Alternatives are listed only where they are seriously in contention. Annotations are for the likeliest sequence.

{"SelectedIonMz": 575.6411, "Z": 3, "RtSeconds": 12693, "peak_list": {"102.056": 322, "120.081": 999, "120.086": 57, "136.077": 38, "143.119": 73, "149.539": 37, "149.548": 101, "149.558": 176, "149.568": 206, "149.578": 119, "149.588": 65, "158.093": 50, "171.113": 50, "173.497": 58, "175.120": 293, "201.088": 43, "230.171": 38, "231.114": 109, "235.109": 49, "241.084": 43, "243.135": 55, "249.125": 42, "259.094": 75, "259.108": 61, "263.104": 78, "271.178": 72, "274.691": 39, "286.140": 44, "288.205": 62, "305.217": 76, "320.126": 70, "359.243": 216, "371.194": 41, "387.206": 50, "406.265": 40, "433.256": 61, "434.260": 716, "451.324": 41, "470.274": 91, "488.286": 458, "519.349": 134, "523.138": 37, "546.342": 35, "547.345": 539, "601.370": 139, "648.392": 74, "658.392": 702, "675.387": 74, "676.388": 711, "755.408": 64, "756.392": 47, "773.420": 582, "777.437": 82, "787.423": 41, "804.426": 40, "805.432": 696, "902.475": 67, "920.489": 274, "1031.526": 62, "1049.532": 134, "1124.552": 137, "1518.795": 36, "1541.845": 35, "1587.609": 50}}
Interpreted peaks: {"120.081": "imm F", "434.260": "b1", "676.388": "b3", "658.392": "y6", "805.432": "b4", "773.420": "y7", "547.345": "b2", "488.286": "y4", "102.056": "imm E", "175.120": "y1", "920.489": "y8", "359.243": "y3", "601.370": "y5", "1124.552": "b7", "519.349": "a2", "1049.532": "y9", "470.274": "y4-H2O", "777.437": "a4", "263.104": "internal FD", "305.217": "tag ion", "259.094": "internal EE", "648.392": "a3", "143.119": "internal GL-CO", "271.178": "y2-NH3", "320.126": "internal FDG", "902.475": "y8-H2O", "755.408": "y7-H2O", "1031.526": "y9-H2O", "288.205": "y2", "243.135": "internal IE", "158.093": "y1-NH3", "171.113": "internal GL", "235.109": "internal FD-CO", "756.392": "y7-NH3", "286.140": "internal DGL", "241.084": "internal EE-H2O", "201.088": "internal EA", "371.194": "internal GLEA", "787.423": "b4-H2O", "406.265": "a1"}
Peptide matches:
  (+304.21)-EIEEFDGLEALR | 0.99
Modified residues: a TMTpro tag on the N-terminus
Calculated monoisotopic mass: 1723.8953 Da
Mass error: +3.6 ppm
Intensity explained: 84%
Backbone bonds with an ion: 11 of 11
Source protein: Ran GTPase-activating protein 1 (Rangap1, P46061)
Residues whose order the peaks leave open: none

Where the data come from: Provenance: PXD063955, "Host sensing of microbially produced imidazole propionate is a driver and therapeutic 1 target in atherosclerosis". Organism: Mus musculus. For digestion, trypsin was used. Acquisition details: instrument Orbitrap Fusion, fragmentation HCD.